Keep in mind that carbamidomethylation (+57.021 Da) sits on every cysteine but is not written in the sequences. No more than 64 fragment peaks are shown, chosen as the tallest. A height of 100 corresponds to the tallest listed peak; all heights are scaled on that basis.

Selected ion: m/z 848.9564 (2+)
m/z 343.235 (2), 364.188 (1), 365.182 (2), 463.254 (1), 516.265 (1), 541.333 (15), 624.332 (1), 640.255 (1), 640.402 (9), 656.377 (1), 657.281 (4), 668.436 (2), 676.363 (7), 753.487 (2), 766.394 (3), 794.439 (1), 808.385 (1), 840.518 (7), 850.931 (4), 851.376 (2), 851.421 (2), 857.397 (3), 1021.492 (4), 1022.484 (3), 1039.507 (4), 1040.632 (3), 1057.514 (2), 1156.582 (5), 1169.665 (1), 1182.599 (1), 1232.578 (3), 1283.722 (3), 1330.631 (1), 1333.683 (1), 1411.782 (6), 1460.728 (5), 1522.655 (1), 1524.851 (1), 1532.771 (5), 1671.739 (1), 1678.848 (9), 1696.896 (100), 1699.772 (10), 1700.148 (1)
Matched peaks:
* 541.333 = y5
* 640.402 = y6
* 840.518 = y8
* 1411.782 = y12
* 1156.582 = b10
* 1039.507 = b9-18
* 657.281 = b6
* 1283.722 = y11
* 857.397 = b7
* 1040.632 = y9
* 753.487 = y7
* 343.235 = y3
* 1057.514 = b9
* 1524.851 = y13
* 640.255 = b6-17
* 1169.665 = y10
Top hit: DGLQNEK(+72.02)SIVPTPVK, leaning

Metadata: Source organism: Mus musculus. Conditions of this sample: material: kidney. For digestion, trypsin was used. MS instrument: timsTOF Pro. Charge deconvolution was applied to those fragments whose charge was readable.